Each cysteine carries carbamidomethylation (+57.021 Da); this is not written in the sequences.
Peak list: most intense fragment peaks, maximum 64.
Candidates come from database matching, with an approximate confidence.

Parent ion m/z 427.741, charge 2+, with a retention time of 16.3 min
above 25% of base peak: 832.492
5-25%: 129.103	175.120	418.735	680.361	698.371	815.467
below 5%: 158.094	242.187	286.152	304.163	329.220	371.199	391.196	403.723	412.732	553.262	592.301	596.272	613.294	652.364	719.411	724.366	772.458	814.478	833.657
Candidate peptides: no confident match
Observed mass: 853.467 Da

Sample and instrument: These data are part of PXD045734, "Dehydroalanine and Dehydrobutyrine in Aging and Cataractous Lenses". Organism of origin: Homo sapiens. Lens regions homogenized and split into water-soluble, urea-soluble and urea-insoluble fractions; reduced, alkylated, trypsin-digested, STAGE-tip cleaned; nanoLC C18 90-min gradient, Q Exactive Plus, data-dependent HCD MS/MS. Digested with trypsin. Fragmentation by HCD.